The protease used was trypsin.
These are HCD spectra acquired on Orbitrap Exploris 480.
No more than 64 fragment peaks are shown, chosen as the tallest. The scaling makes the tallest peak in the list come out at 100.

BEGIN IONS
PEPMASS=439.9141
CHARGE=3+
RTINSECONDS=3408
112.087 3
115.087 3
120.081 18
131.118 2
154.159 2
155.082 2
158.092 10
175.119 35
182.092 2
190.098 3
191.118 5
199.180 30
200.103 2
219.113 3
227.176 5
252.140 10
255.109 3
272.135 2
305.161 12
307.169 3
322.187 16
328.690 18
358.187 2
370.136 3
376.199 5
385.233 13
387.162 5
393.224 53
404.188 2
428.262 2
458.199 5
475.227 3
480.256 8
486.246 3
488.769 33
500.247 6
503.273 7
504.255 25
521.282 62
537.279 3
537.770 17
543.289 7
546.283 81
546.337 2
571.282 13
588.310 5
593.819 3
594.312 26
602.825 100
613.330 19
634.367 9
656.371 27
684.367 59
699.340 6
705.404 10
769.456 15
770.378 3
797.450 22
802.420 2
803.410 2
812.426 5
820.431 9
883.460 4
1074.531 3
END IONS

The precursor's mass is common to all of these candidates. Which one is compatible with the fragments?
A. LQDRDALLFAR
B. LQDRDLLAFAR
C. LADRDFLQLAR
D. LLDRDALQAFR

Candidate D.

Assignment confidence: confident, 99%
Interpreted peaks: 112.087 immonium R-NH3 | 120.081 immonium F | 158.092 y1-NH3 | 175.119 y1 | 191.118 internal AF-CO | 199.180 a2 | 200.103 internal QA | 219.113 internal AF | 227.176 b2 | 272.135 internal DR | 305.161 y2-NH3 | 307.169 b5++ | 322.187 y2 | 376.199 y3-NH3 | 387.162 internal DRD | 393.224 y3 | 458.199 internal DRDA | 480.256 y8-NH3++ | 488.769 y8++ | 500.247 internal LDRD | 503.273 y4-H2O | 504.255 y4-NH3 | 521.282 y4 | 537.279 y9-H2O++ | 537.770 y9-NH3++ | 546.283 y9++ | 593.819 y10-H2O++ | 594.312 y10-NH3++ | 602.825 y10++ | 613.330 b5 | 634.367 y5 | 656.371 a6 | 684.367 b6 | 705.404 y6 | 769.456 a7 | 797.450 b7 | 802.420 y7-H2O | 803.410 y7-NH3 | 820.431 y7 | 1074.531 y9-NH3